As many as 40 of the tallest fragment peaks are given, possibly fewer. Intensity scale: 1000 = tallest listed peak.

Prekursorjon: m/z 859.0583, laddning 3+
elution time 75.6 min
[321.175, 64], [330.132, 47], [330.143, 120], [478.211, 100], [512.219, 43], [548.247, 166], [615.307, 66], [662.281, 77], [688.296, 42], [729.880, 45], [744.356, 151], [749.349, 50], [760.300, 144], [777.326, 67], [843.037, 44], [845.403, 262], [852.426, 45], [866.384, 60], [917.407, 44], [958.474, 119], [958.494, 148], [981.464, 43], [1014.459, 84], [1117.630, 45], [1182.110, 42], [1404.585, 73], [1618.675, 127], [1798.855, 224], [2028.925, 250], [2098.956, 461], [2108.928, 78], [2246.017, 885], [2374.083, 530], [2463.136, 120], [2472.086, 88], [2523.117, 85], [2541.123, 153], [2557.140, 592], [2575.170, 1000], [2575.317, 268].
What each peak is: y3 321.175; b3 330.143; b5 548.247; y5 615.307; b6 662.281; y6 744.356; y19 3+ 749.349; b7-NH3 760.300; b7 777.326; y7 845.403; y8 958.494; y17 2+ 1014.459; y15 1798.855; y18 2098.956; y19 2246.017; y20 2374.083; parent 2575.170
Proposed peptide: NSQFANDPDREEDVITEFFSSK, probability 99%
Modifications: none; Formula: C111H163N29O42; Theoretical neutral mass: 2574.1510 Da; Intensity explained: 64%; Backbone bonds with an ion: 11 of 21; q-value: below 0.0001; Order taken from the database: N1-S2, P8-V14, S20-K22

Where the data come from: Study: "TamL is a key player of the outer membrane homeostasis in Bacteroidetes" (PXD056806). Derived from Flavobacterium johnsoniae. Experimental condition: medium: CYE medium. Protein cleavage by trypsin. The data come from timsTOF Pro.